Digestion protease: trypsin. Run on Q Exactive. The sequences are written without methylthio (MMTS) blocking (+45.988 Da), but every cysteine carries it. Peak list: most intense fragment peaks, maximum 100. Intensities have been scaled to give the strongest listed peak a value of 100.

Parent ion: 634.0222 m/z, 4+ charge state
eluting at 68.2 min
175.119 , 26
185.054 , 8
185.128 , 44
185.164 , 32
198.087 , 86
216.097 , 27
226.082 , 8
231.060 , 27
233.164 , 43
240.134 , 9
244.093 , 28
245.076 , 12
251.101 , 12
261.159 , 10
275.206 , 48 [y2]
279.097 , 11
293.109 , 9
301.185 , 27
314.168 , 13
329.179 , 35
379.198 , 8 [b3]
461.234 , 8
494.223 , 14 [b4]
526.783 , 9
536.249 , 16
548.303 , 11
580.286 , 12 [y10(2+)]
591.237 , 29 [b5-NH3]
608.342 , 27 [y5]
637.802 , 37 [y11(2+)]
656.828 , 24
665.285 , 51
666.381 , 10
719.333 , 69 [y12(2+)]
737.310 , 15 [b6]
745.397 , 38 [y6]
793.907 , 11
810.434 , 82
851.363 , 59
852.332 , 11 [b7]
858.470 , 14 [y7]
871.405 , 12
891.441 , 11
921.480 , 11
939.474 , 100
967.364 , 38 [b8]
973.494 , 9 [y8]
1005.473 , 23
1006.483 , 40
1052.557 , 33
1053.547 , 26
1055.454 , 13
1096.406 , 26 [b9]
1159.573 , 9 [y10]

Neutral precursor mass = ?
2532.060 Da [(m/z − 1.00728) × 4].

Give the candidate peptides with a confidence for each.
KYSDNEDDEYDDADLHGFEKK - very high

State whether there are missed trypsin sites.
2, namely after K1 and K20.

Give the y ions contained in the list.
y2, y5, y6, y7, y8, y10, y11 and y12.

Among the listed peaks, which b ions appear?
b3, b4, b6, b7, b8 and b9.

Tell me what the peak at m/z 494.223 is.
The ion observed at m/z 494.223 is b4. It represents the first 4 residues (KYSD), charge 1+.